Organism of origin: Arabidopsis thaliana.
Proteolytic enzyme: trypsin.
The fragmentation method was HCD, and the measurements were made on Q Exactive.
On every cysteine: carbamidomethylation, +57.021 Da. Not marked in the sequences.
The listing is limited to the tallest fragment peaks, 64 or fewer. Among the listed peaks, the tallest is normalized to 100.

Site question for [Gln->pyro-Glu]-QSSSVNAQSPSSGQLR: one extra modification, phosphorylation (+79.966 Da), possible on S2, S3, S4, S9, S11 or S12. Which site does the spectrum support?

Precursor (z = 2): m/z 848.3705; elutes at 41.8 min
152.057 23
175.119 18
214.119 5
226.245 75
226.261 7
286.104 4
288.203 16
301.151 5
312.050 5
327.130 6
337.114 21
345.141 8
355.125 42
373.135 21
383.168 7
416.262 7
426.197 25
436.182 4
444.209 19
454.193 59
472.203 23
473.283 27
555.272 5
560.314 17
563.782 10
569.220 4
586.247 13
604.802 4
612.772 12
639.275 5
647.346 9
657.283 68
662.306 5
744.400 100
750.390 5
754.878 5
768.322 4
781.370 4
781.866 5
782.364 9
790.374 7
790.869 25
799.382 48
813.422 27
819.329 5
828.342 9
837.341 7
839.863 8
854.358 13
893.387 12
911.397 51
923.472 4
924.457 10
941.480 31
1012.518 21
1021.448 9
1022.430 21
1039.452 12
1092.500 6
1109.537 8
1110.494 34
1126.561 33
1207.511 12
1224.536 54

Modified at S9: [Gln->pyro-Glu]-QSSSVNAQS[Phospho]PSSGQLR. y6 at 647.346 and y7 at 744.400 will fit S9 but will not fit S11. Judged by y5 at 560.314, y6 at 647.346 and y7 at 744.400, the fit is to S9 and not to S12. The ions b7 at 657.283, y8 at 911.397 and y11 at 1224.536 fit S9 and not S4.

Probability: 99%
What each peak is:
744.40	y7
657.28	b7
454.19	b5-18
1224.54	y11
911.40	y8
799.38	parent-98^2+
355.13	b4-18
1110.49	y10
1126.56	y11-98
941.48	y9-98
813.42	y8-98
473.28	y4
472.20	b5
1012.52	y10-98
373.14	b4
1022.43	y9-17
444.21	a5
175.12	y1
560.31	y5
288.20	y2
854.36	b9-98
586.25	b6
612.77	y11^2+
1039.45	y9
1207.51	y11-17
893.39	y8-18
563.78	y11-98^2+
647.35	y6
1021.45	y9-18
839.86	parent-17^2+
345.14	a4
416.26	y3
662.31	y12^2+
214.12	internal-VN
301.15	internal-SVN
639.28	b7-18
768.32	b8-17
569.22	b6-17
286.10	b3